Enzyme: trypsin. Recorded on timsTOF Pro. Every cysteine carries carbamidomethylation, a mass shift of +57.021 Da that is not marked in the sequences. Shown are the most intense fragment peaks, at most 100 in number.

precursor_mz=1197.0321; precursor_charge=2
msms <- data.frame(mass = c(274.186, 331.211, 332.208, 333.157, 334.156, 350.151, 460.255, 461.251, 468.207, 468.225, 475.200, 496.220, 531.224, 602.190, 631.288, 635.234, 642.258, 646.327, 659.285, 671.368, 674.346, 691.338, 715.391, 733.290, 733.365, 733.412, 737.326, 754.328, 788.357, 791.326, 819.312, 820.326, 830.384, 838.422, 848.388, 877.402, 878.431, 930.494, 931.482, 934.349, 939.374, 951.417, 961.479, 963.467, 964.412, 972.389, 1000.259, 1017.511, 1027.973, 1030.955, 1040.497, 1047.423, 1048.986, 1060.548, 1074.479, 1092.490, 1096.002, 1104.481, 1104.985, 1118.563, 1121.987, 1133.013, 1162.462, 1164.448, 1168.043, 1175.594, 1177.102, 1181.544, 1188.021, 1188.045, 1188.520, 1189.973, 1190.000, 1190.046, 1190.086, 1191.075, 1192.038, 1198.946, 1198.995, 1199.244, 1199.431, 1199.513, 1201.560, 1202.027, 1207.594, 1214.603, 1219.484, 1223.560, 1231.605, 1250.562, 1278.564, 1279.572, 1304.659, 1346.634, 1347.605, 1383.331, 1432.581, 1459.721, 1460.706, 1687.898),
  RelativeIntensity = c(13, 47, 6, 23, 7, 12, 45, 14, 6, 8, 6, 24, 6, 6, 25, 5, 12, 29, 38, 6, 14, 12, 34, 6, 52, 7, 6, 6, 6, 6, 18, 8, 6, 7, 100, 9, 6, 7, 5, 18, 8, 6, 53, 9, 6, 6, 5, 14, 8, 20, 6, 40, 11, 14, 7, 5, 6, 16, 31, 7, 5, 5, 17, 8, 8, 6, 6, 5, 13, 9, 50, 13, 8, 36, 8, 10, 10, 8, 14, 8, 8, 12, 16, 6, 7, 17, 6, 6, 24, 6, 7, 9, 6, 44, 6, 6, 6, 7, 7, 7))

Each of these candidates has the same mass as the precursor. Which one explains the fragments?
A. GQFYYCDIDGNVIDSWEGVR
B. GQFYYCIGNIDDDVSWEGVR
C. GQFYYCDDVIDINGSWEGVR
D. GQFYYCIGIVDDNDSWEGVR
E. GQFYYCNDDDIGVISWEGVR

A. Series b and y, matched ions: 22 for A, 11 for B, 14 for C, 13 for D and 12 for E.

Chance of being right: 0.99
Fragment annotation:
y2: 274.186
y3: 331.211
b3: 333.157
y4: 460.255
a4: 468.225
b4: 496.220
int YYCD: 602.190
a5: 631.288
b5-17: 642.258
y5: 646.327
b5: 659.285
y6: 733.365
b6: 819.312
y7-18: 830.384
y7: 848.388
b7: 934.349
y8: 961.479
y17^2: 1030.955
b8: 1047.423
y9: 1060.548
y18^2: 1104.481
y18^2 M+1: 1104.985
b9: 1162.462
precursor-18^2: 1188.021
precursor-17^2: 1188.520
y11-17: 1214.603
b10: 1219.484
y11: 1231.605
y12: 1346.634
b12: 1432.581
y13: 1459.721